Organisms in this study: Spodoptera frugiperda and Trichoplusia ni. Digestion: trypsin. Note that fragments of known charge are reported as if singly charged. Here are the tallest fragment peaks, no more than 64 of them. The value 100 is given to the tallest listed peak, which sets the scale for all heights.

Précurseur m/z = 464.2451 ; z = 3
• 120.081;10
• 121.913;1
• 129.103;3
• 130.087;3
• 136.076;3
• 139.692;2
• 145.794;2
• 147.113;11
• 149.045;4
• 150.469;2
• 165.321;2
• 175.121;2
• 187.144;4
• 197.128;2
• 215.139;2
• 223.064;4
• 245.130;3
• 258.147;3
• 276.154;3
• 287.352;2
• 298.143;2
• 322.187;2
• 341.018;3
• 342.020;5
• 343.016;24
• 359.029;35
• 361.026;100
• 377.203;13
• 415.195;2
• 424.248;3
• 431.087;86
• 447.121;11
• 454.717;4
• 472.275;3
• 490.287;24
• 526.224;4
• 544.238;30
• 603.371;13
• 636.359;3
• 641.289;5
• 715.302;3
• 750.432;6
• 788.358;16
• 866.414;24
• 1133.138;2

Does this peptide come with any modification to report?
The answer is no.

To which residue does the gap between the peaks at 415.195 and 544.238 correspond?
The gap amounts to 129.043; the matching residue is glutamate (E) at residue mass 129.043.

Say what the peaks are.
120.081 [F immonium], 129.103 [y1-H2O], 130.087 [y1-NH3], 147.113 [y1], 258.147 [y2-H2O], 276.154 [y2], 377.203 [y3], 415.195 [b4], 424.248 [y7²⁺], 472.275 [y4-H2O], 490.287 [y4], 526.224 [b5-H2O], 544.238 [b5], 603.371 [y5], 641.289 [b6], 750.432 [y6], 788.358 [b7]

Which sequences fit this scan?
KNDGEPFILTEK, probability 0.99

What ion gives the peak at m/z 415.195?
Peak at m/z 415.195, assigned b4: the first 4 residues (KNDG), charge 1+.